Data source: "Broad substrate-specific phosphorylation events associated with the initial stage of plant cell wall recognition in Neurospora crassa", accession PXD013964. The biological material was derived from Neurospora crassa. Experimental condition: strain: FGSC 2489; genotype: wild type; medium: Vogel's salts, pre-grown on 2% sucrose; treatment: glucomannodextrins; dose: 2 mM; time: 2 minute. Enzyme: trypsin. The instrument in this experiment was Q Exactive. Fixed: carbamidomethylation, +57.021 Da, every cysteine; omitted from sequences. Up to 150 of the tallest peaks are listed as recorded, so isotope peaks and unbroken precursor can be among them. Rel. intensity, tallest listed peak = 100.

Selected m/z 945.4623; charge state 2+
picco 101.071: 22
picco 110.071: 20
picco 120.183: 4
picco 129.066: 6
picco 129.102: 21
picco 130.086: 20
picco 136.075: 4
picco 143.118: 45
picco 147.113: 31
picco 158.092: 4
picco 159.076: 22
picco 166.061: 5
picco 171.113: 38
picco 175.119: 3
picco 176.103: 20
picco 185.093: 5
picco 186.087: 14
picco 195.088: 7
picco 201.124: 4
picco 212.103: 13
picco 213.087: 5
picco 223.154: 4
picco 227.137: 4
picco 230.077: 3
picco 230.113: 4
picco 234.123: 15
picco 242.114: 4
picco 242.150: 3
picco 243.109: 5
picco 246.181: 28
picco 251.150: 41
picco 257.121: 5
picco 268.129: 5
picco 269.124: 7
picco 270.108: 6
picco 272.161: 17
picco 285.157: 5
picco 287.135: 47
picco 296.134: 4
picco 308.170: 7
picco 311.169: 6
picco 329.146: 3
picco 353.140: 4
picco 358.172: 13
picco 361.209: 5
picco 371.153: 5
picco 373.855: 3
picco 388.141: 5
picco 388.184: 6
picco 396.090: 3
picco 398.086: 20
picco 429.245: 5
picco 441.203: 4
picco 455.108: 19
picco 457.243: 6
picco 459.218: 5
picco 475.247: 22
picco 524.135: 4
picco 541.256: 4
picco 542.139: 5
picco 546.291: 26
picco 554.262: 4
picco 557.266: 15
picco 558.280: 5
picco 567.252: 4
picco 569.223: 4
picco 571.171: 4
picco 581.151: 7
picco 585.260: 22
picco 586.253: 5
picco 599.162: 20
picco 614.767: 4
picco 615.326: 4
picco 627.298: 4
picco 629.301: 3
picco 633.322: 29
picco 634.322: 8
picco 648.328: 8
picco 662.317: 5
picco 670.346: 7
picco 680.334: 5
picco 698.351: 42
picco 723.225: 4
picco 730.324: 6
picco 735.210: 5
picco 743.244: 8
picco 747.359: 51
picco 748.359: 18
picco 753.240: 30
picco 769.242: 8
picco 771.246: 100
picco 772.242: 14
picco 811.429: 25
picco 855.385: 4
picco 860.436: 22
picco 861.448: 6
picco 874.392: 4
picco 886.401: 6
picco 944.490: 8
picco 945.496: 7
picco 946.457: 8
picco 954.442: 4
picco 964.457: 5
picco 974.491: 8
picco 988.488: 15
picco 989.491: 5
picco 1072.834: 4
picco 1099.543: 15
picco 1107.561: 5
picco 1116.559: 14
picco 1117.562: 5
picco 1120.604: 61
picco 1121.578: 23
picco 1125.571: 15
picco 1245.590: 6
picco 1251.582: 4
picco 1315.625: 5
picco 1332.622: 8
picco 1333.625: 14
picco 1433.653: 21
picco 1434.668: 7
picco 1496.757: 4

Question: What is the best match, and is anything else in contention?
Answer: AVTGQTSEQQLNSANDVK (99%)

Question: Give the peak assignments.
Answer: 147.113 [y_1 +K]; 246.181 [y_2 +V]; 361.209 [y_3 +D]; 475.247 [y_4 +N]; 546.291 [y_5 +A]; 633.322 [y_6 +S]; 747.359 [y_7 +N]; 860.436 [y_8 +L]; 988.488 [y_9 +Q]; 1116.559 [y_10 +Q]; 1245.590 [y_11 +E]; 1332.622 [y_12 +S]; 171.113 [b_2 +AV]; 272.161 [b_3 +T]; 457.243 [b_5 +GQ]; 558.280 [b_6 +T]; 129.102 [y_1-H2O]; 130.086 [y_1-NH3]; 730.324 [y_7-NH3]; 1099.543 [y_10-NH3]; 1315.625 [y_12-NH3]; 311.169 [b_4-H2O]; 541.256 [b_6-NH3]; 627.298 [b_7-H2O]; 1125.571 [b_11-H2O]; 143.118 [a_2]; 429.245 [a_5]; 269.124 [int(TGQ-H2O)]; 287.135 [int(TGQ)]; 329.146 [int(NDV)]; 388.184 [int(TGQT)]; 101.071 [Imm-Q]; 634.322 [y_6 M+1]; 748.359 [y_7 M+1]; 989.491 [y_9 M+1]; 1117.562 [y_10 M+1]

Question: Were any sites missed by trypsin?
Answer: Zero missed sites.

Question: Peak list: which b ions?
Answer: b2, b3, b5 and b6.

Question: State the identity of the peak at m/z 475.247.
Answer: The peak at m/z 475.247 is y_4: the last 4 residues (NDVK), charge 1+.

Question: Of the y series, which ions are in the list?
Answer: y1, y2, y3, y4, y5, y6, y7, y8, y9, y10, y11 and y12.